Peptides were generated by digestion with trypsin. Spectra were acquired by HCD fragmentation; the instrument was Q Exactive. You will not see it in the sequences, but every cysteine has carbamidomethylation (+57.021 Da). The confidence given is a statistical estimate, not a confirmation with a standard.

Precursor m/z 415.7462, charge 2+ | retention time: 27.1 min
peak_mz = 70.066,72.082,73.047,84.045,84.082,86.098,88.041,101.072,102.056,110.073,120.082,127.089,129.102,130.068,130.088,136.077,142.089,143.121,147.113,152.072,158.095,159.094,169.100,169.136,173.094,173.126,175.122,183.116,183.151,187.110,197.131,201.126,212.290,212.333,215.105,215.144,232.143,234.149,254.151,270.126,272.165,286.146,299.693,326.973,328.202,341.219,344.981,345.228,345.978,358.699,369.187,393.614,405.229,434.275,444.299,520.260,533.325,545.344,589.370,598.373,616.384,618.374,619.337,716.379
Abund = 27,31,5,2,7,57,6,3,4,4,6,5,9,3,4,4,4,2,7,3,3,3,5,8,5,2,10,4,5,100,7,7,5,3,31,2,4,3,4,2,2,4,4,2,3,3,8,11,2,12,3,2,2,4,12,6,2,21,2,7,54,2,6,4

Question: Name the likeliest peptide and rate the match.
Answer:
  DVATVLGR: 0.99

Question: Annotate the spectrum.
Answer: 175.12: y1, 232.14: y2, 345.23: y3, 444.30: y4, 545.34: y5, 616.38: y6, 215.11: b2, 286.15: b3, 158.10: y1-NH3, 328.20: y3-NH3, 598.37: y6-H2O, 299.69: y6-H2O^2, 88.04: a1, 187.11: a2, 173.09: internal-AT, 183.12: internal-TV-H2O, 201.13: internal-TV, 254.15: internal-VAT-H2O, 272.17: internal-VAT, 72.08: Imm-V, 86.10: Imm-L/I

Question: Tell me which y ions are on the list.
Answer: y1, y2, y3, y4, y5 and y6.

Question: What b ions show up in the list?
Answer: b2 and b3.